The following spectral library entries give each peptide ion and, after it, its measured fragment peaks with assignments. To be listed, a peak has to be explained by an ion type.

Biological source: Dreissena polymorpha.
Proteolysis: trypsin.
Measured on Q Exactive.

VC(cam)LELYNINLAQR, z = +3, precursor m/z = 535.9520
BEGIN PEAKS
(133.043 6%) [immonium C(cam)]
(136.076 94%) [immonium Y]
(158.092 6%) [y1-NH3]
(175.119 37%) [y1]
(200.105 5%) [AQ internal]
(200.139 18%) [NI-CO internal]
(215.139 10%) [LE-CO internal]
(228.134 16%) [NI internal]
(232.110 5%) [a2]
(243.133 18%) [LE internal]
(246.127 13%) [C(cam)L-CO internal]
(260.106 31%) [b2]
(274.122 14%) [C(cam)L internal]
(278.113 13%) [YN internal]
(286.151 15%) [y2-NH3]
(303.177 19%) [y2]
(356.217 9%) [LEL internal]
(357.186 7%) [y3-NH3]
(373.191 15%) [b3]
(374.214 51%) [y3]
(391.198 5%) [LYN internal]
(403.164 29%) [C(cam)LE internal]
(487.299 45%) [y4]
(502.232 21%) [b4]
(516.249 20%) [C(cam)LEL internal]
(584.315 22%) [y5-NH3]
(587.325 7%) [a5]
(601.342 100%) [y5]
(615.317 16%) [b5]
(714.426 24%) [y6]
(778.380 7%) [b6]
(811.442 9%) [y7-NH3]
(828.468 18%) [y7]
(892.426 4%) [b7]
(974.498 4%) [y8-NH3]
(991.527 5%) [y8]
END PEAKS
P(correct): 99%